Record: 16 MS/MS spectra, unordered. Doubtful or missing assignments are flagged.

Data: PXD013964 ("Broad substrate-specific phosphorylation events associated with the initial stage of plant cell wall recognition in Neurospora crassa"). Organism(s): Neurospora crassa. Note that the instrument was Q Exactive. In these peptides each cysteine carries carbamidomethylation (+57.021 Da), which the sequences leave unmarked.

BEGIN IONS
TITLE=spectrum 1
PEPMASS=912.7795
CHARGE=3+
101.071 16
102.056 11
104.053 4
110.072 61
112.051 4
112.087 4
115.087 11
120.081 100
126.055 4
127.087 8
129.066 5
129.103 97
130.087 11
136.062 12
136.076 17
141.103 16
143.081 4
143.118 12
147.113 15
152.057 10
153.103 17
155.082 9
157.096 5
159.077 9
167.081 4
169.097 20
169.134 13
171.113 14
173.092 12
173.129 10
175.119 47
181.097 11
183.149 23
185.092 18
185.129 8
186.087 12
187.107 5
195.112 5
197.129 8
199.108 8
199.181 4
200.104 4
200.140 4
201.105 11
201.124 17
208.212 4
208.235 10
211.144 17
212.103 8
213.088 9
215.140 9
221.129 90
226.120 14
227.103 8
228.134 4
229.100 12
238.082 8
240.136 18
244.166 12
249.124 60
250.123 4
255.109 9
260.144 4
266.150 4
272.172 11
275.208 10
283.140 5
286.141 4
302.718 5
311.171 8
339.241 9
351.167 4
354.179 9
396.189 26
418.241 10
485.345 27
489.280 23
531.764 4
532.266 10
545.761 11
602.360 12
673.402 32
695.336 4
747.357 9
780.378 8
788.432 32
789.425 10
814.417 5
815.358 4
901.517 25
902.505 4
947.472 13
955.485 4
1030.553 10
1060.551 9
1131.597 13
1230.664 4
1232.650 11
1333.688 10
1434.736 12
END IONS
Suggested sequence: not identified

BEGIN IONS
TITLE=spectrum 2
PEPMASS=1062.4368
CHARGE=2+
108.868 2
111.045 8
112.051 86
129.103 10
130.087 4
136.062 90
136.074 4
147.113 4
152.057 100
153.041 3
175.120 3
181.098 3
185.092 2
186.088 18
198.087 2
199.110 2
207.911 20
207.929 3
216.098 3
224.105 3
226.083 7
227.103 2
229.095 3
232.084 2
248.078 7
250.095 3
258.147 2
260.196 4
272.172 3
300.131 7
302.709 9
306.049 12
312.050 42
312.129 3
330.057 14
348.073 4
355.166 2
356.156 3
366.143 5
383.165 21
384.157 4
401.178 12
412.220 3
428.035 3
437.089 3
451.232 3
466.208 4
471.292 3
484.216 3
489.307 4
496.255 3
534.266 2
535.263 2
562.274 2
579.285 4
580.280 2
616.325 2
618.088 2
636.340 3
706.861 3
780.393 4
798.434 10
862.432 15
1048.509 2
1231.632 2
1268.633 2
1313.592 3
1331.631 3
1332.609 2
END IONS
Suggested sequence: unassigned

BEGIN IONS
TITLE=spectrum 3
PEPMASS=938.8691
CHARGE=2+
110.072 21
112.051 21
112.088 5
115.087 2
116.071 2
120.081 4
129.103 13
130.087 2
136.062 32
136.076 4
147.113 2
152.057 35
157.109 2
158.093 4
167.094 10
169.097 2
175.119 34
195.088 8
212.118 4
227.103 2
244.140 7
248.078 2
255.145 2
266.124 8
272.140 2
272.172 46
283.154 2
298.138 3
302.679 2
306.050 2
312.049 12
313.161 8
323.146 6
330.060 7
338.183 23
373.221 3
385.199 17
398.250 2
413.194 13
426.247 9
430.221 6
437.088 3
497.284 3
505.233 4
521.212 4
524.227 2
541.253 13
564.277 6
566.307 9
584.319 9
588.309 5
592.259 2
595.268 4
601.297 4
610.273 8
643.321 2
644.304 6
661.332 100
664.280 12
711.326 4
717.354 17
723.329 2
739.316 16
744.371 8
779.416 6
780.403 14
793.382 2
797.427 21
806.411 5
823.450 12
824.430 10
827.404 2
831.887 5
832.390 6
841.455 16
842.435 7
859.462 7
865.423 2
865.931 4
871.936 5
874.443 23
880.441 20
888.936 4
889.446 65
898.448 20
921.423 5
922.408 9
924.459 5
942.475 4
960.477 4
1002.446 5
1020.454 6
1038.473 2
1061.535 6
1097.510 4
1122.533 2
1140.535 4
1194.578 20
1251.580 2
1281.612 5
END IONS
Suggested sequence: FAGHQS[Phospho]EPTT[Phospho]PPEYR
Match probability: 95%
Other possibilities: none close
Molecular formula: C76H111N21O31P2; Order taken from the database: F1-H4, S6-T10, P12-E13
Fragment assignments:
  110.07 H immonium
  112.09 R-NH3 immonium
  120.08 F immonium
  136.08 Y immonium
  157.11 y1-H2O
  158.09 y1-NH3
  175.12 y1
  266.12 int AGH
  323.15 int GHQ
  338.18 y2
  385.20 a4
  413.19 b4
  524.23 b5-NH3
  541.25 b5
  564.28 y4
  610.27 b6-H3PO4
  643.32 y5-H2O
  644.30 y5-NH3
  661.33 y5
  739.32 b7-H3PO4
  744.37 y6-H3PO4
  942.48 y8-H3PO4

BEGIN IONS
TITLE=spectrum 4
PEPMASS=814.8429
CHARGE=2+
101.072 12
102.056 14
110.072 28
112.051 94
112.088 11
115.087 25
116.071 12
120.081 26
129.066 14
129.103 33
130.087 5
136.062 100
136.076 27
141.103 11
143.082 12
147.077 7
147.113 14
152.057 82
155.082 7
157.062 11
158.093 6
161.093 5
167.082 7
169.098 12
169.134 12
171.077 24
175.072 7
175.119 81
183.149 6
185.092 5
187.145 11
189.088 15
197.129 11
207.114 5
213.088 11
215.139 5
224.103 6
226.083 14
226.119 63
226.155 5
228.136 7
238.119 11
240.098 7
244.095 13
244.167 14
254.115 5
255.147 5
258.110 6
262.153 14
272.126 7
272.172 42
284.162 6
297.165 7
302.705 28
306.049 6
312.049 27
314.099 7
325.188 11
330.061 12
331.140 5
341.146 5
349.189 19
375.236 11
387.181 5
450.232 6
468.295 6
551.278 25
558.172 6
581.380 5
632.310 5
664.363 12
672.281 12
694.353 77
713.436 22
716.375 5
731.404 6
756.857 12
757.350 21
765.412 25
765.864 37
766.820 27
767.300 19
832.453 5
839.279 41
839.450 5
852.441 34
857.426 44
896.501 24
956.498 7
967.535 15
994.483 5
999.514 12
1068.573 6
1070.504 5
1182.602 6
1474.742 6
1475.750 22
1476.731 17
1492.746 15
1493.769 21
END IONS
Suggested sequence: SSSSS[Phospho]NFSTITTSSR
Match probability: 50%
Other possibilities: SSSS[Phospho]SNFSTITTSSR, probability 20%; SSS[Phospho]SSNFSTITTSSR, probability 20%
Fragment assignments for the first candidate:
  112.09 R-NH3 immonium
  120.08 F immonium
  147.08 a2
  157.06 b2-H2O
  158.09 y1-NH3
  175.07 b2
  175.12 y1
  244.10 b3-H2O
  262.15 y2
  349.19 y3
  450.23 y4
  551.28 y5
  664.36 y6
  765.41 y7
  765.86 p-H3PO4++
  852.44 y8
  999.51 y9

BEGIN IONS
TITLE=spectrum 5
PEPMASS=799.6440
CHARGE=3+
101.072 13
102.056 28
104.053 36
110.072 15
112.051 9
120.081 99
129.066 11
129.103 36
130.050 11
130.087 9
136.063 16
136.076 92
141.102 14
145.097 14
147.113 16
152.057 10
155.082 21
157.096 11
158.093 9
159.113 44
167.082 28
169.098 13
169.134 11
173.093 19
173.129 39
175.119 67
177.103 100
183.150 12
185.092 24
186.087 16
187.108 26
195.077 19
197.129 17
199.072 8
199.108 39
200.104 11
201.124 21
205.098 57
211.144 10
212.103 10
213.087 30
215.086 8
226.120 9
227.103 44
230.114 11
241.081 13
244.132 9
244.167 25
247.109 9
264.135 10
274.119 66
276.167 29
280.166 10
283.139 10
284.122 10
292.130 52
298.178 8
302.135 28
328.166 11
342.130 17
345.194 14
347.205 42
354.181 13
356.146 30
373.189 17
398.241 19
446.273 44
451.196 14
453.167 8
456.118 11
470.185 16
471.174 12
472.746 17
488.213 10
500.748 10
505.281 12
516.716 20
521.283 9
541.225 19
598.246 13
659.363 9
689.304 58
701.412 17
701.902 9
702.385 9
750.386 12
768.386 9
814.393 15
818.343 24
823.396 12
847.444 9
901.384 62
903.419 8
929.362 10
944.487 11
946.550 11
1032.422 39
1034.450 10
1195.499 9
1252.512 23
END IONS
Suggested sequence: not identified

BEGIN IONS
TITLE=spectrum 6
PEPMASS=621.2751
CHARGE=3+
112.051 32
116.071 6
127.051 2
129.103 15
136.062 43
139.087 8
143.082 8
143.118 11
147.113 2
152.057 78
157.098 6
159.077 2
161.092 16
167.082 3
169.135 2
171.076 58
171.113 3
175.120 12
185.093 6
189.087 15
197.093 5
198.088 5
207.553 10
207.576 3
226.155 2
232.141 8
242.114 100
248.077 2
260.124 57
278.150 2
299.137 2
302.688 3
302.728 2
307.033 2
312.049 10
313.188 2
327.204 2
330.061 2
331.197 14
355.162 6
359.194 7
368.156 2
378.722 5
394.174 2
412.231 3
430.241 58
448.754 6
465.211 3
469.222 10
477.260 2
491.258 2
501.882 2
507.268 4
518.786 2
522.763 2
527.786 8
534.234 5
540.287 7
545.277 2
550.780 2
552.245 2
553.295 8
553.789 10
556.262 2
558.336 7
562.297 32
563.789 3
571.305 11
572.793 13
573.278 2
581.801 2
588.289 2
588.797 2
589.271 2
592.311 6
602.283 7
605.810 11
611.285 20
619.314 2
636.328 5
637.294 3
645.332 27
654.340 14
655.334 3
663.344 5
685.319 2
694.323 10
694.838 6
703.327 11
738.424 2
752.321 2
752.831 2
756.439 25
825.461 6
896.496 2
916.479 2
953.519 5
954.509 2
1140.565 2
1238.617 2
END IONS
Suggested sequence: TSAVPSS[Phospho]TGAS[Phospho]PTKPSAR
Match probability: 50%
Other possibilities: TSAVPS[Phospho]STGAS[Phospho]PTKPSAR, probability 40%
Fragment assignments for the first candidate:
  143.12 int AV-CO
  157.10 int PS-CO
  159.08 int SA
  161.09 a2
  167.08 int PS-H2O
  171.08 b2-H2O
  171.11 int AV
  175.12 y1
  185.09 int PS
  189.09 b2
  226.16 int KP
  242.11 b3-H2O
  260.12 b3
  313.19 int KPS
  327.20 int PTK
  331.20 a4
  359.19 b4
  378.72 y7++
  412.23 y4-H2O
  430.24 y4
  448.75 y9-H3PO4++
  477.26 y10-H3PO4++
  527.79 y11-H3PO4++
  558.34 y5
  611.29 y12-H3PO4++
  703.33 y14-H3PO4++
  738.42 y7-H2O
  752.32 y14++
  752.83 y14++ isotope
  756.44 y7
  825.46 y8-H3PO4
  896.50 y9-H3PO4
  953.52 y10-H3PO4
  954.51 y10-H3PO4 isotope

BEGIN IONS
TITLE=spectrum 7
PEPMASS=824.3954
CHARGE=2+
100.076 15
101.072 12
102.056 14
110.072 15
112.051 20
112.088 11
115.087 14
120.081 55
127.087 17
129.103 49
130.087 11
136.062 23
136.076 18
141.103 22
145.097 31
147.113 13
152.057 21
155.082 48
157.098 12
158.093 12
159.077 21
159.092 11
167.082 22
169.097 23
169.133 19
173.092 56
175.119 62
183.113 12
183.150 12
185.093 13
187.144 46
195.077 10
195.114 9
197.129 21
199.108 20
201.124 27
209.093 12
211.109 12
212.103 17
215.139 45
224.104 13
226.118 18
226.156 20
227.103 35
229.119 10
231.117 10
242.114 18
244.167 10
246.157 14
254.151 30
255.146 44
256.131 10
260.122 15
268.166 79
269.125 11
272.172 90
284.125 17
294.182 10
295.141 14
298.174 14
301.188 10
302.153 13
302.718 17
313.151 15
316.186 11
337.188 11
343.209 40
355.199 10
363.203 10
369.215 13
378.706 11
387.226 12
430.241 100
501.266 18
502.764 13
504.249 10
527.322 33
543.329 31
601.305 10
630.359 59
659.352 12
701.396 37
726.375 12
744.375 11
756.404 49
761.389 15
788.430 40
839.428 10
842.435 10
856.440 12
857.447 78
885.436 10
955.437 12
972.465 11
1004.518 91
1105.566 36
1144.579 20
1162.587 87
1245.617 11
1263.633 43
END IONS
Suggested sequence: ATLTGTFS[Phospho]SASISAPR via the M+1 peak
Match probability: 98%
Other possibilities: none close
Molecular formula: C67H112N19O27P; Order taken from the database: A1-T2, L3-T4, G5-F7
Fragment assignments:
  112.09 R-NH3 immonium
  120.08 F immonium
  141.10 int AP-CO
  145.10 a2
  155.08 b2-H2O
  158.09 y1-NH3
  159.08 int TG
  169.10 int AP
  173.09 b2
  175.12 y1
  183.11 int SI-H2O
  187.14 int TL-CO
  197.13 int TL-H2O
  201.12 int SI
  215.14 int TL
  242.11 int TGT-H2O
  255.15 y2-NH3
  256.13 int SAP
  260.12 int TGT
  268.17 b3-H2O
  272.17 y2
  298.17 int TLT-H2O
  316.19 int TLT
  343.21 y3
  369.22 b4-H2O
  387.23 b4
  430.24 y4
  502.76 y10-H3PO4++
  543.33 y5
  630.36 y6
  701.40 y7
  761.39 b8-H3PO4
  788.43 y8
  857.45 y9-H3PO4
  955.44 y9
  1004.52 y10-H3PO4
  1105.57 y11-H3PO4
  1162.59 y12-H3PO4
  1263.63 y13-H3PO4

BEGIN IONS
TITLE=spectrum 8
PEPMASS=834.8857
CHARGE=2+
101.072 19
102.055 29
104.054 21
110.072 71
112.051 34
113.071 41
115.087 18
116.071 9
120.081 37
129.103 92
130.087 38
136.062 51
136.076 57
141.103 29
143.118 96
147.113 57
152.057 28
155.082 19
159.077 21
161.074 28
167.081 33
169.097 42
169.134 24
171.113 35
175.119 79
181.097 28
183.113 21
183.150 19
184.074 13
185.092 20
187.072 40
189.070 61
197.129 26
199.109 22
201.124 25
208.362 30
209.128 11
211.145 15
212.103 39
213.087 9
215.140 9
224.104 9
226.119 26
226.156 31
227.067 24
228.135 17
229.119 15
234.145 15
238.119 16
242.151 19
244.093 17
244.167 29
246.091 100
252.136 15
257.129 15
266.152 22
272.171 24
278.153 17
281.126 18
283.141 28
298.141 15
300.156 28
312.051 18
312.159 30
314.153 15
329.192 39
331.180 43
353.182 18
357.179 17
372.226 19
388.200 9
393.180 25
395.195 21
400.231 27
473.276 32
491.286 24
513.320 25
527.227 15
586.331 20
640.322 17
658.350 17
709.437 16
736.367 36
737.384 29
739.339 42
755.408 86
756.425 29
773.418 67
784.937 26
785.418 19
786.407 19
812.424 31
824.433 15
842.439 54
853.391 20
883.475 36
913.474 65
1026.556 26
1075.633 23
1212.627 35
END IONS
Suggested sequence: GMGIGELAS[Phospho]PGQTGSVK
Match probability: 99%
Other possibilities: none close
Molecular formula: C66H114N19O27PS; Order taken from the database: G1-M2, I4-S9, P10-Q12, T13-V16
Fragment assignments:
  101.07 Q immonium
  102.06 E immonium
  104.05 M immonium
  129.10 y1-H2O
  130.09 y1-NH3
  147.11 y1
  161.07 a2
  189.07 b2
  228.14 int GIG
  246.09 b3
  283.14 int PGQ
  300.16 int IGE
  357.18 int GIGE
  372.23 y4-H2O
  473.28 y5-H2O
  491.29 y5
  527.23 b6-H2O
  640.32 b7-H2O
  658.35 y7-H2O
  755.41 y8-H2O
  756.43 y8-H2O isotope
  773.42 y8
  842.44 y9-H3PO4
  913.47 y10-H3PO4
  1026.56 y11-H3PO4
  1212.63 y13-H3PO4

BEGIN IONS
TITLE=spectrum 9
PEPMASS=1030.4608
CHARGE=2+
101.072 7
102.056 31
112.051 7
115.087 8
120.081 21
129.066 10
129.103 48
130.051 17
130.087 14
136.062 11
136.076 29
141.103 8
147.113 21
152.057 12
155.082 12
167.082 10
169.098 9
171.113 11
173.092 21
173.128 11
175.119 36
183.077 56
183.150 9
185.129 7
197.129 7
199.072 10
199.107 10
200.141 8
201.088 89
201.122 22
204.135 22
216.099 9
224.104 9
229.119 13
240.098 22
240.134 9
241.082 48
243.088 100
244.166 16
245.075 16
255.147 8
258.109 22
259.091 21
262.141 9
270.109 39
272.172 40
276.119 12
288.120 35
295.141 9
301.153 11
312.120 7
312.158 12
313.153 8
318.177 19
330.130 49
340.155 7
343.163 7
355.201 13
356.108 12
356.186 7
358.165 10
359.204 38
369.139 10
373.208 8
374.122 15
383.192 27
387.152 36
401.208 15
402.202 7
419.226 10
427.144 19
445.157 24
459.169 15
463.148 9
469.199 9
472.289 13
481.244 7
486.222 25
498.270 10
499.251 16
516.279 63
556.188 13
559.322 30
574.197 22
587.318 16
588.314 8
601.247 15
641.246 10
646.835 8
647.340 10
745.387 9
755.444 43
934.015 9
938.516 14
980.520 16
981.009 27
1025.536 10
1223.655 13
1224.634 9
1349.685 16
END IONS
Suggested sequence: not identified

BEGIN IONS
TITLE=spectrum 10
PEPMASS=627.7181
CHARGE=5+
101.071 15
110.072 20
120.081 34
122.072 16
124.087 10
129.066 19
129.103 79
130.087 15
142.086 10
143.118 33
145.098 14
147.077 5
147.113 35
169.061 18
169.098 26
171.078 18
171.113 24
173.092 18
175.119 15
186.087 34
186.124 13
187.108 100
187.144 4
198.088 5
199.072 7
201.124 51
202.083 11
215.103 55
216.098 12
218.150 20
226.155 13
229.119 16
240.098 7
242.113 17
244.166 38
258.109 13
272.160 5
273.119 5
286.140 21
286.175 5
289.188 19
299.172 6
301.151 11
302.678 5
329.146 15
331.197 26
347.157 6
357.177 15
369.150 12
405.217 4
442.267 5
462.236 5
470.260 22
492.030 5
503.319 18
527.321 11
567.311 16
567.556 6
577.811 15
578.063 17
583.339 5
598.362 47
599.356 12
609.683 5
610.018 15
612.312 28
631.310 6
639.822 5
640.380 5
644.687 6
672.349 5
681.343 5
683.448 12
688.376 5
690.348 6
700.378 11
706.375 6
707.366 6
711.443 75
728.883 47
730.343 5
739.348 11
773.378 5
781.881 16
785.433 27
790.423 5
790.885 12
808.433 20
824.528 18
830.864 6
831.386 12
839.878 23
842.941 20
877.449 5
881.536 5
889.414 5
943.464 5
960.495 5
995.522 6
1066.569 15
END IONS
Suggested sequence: unassigned

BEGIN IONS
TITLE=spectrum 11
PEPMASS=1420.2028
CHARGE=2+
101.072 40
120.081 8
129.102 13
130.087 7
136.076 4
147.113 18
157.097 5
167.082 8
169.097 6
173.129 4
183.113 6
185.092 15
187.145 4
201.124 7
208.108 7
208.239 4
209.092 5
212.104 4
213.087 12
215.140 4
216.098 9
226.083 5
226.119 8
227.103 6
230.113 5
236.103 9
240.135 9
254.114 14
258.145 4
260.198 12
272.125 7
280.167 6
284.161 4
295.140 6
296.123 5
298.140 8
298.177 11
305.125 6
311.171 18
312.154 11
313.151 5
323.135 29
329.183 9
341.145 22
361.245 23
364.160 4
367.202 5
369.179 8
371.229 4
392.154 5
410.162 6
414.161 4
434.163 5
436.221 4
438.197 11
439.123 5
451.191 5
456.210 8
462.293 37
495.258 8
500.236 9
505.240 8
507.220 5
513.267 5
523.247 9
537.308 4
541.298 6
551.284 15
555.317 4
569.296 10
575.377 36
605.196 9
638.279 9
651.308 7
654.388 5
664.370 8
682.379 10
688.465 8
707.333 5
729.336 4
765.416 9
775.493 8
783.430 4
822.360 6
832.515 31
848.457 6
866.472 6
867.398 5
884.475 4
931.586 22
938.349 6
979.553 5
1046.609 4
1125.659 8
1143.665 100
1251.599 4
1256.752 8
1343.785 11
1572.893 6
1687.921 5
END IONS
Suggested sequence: none found

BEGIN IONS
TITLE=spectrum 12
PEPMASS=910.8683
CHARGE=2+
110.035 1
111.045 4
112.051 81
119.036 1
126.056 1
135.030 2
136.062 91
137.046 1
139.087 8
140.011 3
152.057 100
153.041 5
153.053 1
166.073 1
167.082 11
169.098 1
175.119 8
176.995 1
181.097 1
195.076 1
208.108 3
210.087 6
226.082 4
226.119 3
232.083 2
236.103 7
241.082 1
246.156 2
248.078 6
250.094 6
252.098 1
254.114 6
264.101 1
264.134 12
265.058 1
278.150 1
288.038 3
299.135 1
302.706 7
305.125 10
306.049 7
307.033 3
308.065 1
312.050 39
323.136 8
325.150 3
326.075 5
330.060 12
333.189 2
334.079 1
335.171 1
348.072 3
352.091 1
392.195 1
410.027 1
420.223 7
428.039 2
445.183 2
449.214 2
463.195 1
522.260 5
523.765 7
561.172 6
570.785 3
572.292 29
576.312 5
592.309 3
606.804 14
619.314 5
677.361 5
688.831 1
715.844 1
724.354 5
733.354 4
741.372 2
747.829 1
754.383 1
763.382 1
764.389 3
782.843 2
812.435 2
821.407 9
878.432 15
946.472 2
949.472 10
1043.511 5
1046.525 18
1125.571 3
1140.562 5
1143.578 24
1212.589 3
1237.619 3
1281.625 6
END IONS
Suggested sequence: none found

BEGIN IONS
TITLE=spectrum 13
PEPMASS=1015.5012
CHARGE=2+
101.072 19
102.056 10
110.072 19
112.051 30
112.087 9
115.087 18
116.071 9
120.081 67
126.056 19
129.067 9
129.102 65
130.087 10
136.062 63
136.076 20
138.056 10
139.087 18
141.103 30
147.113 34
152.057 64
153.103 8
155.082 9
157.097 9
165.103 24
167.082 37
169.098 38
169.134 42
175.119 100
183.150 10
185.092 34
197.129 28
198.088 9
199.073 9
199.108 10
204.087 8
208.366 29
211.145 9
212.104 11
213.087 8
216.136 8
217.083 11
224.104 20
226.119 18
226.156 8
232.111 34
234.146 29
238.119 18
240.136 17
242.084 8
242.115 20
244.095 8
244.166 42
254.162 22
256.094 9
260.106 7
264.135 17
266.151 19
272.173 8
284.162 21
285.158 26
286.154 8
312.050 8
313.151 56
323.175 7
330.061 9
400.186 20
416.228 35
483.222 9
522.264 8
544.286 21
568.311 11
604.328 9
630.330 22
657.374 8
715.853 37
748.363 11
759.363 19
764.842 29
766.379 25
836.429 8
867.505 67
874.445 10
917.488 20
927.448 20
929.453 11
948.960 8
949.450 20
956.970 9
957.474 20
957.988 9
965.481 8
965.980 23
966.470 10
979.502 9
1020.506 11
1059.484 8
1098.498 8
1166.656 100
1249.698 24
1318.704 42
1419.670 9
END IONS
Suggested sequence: VPSPSGAST[Phospho]PTTPLLQGPSR
Match probability: 75%
Other possibilities: VPSPSGAS[Phospho]TPTTPLLQGPSR, probability 15%; VPSPS[Phospho]GASTPTTPLLQGPSR, probability 5%
Fragment assignments for the first candidate:
  101.07 Q immonium
  112.09 R-NH3 immonium
  169.13 a2
  175.12 y1
  197.13 b2
  224.10 int PSG-H2O
  242.12 int PSG
  266.15 b3-H2O
  284.16 b3
  313.15 int PSGA
  400.19 int PSGAS
  416.23 y4
  544.29 y5
  657.37 y6
  766.38 b9-H3PO4
  867.51 y8
  956.97 y19-H2O++
  957.47 y19-H2O++ isotope
  957.99 y19-H2O++ 2nd isotope
  965.98 y19++
  966.47 y19++ isotope
  1166.66 y11
  1249.70 y12-H3PO4

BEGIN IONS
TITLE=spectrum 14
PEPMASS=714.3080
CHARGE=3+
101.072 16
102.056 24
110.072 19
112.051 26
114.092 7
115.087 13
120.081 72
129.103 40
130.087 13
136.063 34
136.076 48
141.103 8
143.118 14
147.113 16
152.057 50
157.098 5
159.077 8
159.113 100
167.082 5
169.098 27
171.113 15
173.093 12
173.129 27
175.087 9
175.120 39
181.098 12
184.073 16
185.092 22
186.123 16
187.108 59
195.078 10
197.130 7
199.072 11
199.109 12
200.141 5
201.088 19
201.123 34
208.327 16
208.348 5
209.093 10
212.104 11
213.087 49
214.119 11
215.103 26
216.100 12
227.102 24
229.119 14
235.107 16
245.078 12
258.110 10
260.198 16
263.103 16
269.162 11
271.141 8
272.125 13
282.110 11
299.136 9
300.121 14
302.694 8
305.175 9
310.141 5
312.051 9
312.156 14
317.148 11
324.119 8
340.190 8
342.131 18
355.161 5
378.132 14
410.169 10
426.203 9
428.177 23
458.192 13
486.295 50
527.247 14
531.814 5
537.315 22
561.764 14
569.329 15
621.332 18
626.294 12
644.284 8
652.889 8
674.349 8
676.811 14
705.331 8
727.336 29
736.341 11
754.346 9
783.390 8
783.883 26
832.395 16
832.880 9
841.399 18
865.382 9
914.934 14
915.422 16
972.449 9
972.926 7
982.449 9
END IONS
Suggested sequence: VDFDLTTES[Phospho]ETNSQYRR
Match probability: 70%
Other possibilities: VDFDLTTESET[Phospho]NSQYRR, probability 20%; VDFDLTTESETNS[Phospho]QYRR, probability 5%
Fragment assignments for the first candidate:
  101.07 Q immonium
  102.06 E immonium
  120.08 F immonium
  136.08 Y immonium
  175.12 y1
  187.11 a2
  215.10 b2
  378.13 int DFD
  527.25 y8++
  561.76 y9-H3PO4++
  626.29 y10-H3PO4++
  676.81 y11-H3PO4++
  727.34 y12-H3PO4++
  783.88 y13-H3PO4++
  832.88 y13++
  841.40 y14-H3PO4++
  914.93 y15-H3PO4++
  915.42 y15-H3PO4++ isotope
  972.45 y16-H3PO4++

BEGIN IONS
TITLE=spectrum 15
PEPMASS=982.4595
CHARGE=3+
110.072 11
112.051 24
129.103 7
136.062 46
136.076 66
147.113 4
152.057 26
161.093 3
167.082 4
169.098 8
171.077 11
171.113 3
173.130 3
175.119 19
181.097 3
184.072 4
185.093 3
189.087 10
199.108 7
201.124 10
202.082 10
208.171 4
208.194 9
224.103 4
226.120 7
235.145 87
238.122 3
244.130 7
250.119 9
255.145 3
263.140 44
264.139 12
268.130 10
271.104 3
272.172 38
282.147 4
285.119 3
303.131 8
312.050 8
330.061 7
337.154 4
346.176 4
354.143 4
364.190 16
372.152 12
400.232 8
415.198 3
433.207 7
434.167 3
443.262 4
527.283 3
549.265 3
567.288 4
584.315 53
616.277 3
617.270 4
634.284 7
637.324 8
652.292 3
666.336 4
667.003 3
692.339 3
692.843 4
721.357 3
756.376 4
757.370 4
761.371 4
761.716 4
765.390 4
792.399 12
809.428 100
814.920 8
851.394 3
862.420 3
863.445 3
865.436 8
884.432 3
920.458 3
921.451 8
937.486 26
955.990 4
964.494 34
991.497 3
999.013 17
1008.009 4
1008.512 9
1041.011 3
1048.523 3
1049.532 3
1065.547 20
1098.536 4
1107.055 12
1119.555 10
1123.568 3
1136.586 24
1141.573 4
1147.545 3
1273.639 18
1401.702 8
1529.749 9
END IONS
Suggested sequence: no reliable match

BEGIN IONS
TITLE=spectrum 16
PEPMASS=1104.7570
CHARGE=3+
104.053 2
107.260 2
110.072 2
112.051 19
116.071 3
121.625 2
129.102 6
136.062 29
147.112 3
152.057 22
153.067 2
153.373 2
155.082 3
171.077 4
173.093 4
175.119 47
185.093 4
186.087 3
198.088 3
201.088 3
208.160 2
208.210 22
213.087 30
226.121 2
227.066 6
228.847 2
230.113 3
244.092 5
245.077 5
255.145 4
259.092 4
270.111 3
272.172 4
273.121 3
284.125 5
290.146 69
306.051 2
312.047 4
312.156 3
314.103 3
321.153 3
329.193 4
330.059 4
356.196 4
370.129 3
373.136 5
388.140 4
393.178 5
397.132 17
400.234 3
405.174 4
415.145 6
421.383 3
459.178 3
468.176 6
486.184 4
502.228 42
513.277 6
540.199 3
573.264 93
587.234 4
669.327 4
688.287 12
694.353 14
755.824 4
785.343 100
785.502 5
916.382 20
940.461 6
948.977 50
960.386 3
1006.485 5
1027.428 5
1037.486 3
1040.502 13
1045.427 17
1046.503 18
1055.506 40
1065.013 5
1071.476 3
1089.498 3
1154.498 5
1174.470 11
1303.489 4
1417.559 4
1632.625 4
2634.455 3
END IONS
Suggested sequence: not identified